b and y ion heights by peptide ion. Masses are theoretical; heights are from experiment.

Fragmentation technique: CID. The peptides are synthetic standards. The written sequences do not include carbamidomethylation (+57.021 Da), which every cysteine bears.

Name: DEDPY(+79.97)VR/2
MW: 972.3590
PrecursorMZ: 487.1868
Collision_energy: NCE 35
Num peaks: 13
175.119 2 y1
245.077 43 b2
274.187 1 y2
307.639 24 y4^2
360.104 64 b3
365.152 24 y5^2
429.673 19 y6^2
457.157 5 b4
517.217 2 y3
614.270 100 y4
700.186 3 b5
729.297 87 y5
799.255 1 b6

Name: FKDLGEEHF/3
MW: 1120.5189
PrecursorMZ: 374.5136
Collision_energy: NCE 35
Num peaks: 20
166.086 9 y1
216.598 2 y3^2
252.644 3 b4^2
276.171 7 b2
281.155 11 b5^2
303.145 7 y2
309.630 16 y5^2
345.676 34 b6^2
366.172 18 y6^2
391.198 12 b3
410.198 2 b7^2
423.685 4 y7^2
432.188 44 y3
478.727 35 b8^2
487.733 100 y8^2
504.282 16 b4
561.303 41 b5
618.252 22 y5
690.346 1 b6
819.388 1 b7

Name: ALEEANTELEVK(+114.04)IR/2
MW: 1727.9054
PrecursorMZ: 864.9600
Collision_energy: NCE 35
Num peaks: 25
288.203 15 y2
314.171 3 b3
443.214 8 b4
514.251 11 b5
530.341 100 y3
628.294 9 b6
629.409 70 y4
643.857 4 y10^2
708.378 18 y11^2
729.341 15 b7
758.452 74 y5
772.899 29 y12^2
829.441 5 y13^2
871.536 60 y6
971.468 12 b9
1000.579 55 y7
1100.511 18 b10
1101.626 48 y8
1199.579 28 b11
1215.669 56 y9
1286.706 29 y10
1415.749 6 y11
1441.717 11 b12
1544.792 3 y12
1554.801 12 b13

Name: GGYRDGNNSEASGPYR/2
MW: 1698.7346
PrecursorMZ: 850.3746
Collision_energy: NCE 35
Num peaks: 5
549.242 67 b5
650.326 67 y6
1050.424 50 b10
1151.508 100 y11
1266.535 33 y12

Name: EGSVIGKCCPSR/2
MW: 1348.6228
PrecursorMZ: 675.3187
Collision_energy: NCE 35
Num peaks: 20
274.103 3 b3
359.204 8 y3
373.172 4 b4
404.184 1 y6^2
432.694 7 y7^2
486.256 3 b5
489.236 15 y8^2
519.234 12 y4
538.771 7 y9^2
582.287 8 y10^2
588.263 2 b11^2
610.797 28 y11^2
679.265 14 y5
807.360 15 y6
831.403 2 b8
864.381 100 y7
977.466 30 y8
991.434 3 b9
1076.534 1 y9
1175.518 1 b11

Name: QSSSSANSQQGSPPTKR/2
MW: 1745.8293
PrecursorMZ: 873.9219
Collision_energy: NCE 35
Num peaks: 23
303.130 5 b3
501.314 6 y4
548.231 2 b6
598.367 100 y5
662.274 1 b7
679.345 14 y13^2
685.399 18 y6
722.861 9 y14^2
742.421 25 y7
749.306 8 b8
766.377 16 y15^2
809.893 9 y16^2
998.538 9 y9
1005.423 5 b10
1062.445 3 b11
1085.570 25 y10
1149.477 14 b12
1199.613 7 y11
1270.650 5 y12
1343.582 2 b14
1357.682 3 y13
1531.746 1 y15
1572.725 11 b16

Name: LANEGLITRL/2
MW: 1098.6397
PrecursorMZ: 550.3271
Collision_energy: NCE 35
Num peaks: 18
185.128 5 b2
288.203 16 y2
299.171 5 b3
389.251 46 y3
428.214 25 b4
458.267 22 y8^2
485.235 100 b5
493.785 7 y9^2
502.335 58 y4
598.320 15 b6
615.419 13 y5
672.440 53 y6
711.404 10 b7
801.483 12 y7
812.451 5 b8
915.526 28 y8
968.552 2 b9
986.563 4 y9